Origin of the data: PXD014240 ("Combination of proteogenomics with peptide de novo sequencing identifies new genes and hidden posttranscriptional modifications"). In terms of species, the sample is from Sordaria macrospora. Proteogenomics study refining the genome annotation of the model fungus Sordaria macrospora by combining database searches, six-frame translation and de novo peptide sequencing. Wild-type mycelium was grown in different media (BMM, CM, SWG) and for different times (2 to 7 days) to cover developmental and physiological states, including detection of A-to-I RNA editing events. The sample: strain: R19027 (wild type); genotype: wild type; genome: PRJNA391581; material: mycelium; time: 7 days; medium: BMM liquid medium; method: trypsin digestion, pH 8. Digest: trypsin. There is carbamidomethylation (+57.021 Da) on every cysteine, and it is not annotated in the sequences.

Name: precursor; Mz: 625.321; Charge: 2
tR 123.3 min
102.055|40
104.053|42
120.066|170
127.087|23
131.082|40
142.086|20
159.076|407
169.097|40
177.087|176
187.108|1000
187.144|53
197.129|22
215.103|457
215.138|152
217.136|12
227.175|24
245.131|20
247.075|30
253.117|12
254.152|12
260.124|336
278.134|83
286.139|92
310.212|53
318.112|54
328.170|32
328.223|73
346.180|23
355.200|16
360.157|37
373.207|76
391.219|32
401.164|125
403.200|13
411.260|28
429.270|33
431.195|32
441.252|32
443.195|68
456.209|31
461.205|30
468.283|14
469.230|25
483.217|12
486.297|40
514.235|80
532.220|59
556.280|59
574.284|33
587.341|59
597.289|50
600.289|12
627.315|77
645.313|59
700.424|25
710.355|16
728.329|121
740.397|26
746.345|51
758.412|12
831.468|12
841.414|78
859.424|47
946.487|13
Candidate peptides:
* DVADMLTLLTGT | 99%
PTMs: none | Monoisotopic mass: 1248.6272 Da | Matched intensity: 83% | Backbone bonds with an ion: 8 of 11 | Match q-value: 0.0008 | From protein: Amidase domain-containing protein (SMACR_07005, A0A8S8ZT19) | Neutral mass: 1248.627 Da | Peptide ends: one end was not made by the enzyme
Fragment annotation: 187.108 = a2, 215.103 = b2, 159.076 = y2-H2O, 260.124 = y3-H2O, 177.087 = y2, 120.066 = y1, 215.138 = internal LT, 401.164 = b4, 728.329 = b7-H2O, 286.139 = b3, 278.134 = y3, 841.414 = b8-H2O, 373.207 = y4-H2O, 328.223 = internal LTL, 587.341 = y6-H2O, 318.112 = internal ADM, 310.212 = internal LTL-H2O, 187.144 = internal LT-CO, 746.345 = b7, 859.424 = b8, 104.053 = imm. M, 102.055 = y1-H2O, 486.297 = y5-H2O, 360.157 = internal DML, 429.270 = internal TLLT, 328.170 = internal MLT-H2O, 391.219 = y4, 431.195 = internal ADML, 461.205 = internal DMLT, 247.075 = internal DM, 700.424 = y7-H2O, 227.175 = internal LL, 346.180 = internal MLT, 197.129 = internal LT-H2O, 245.131 = internal ML, 946.487 = y9-H2O, 831.468 = y8-H2O, 217.136 = internal ML-CO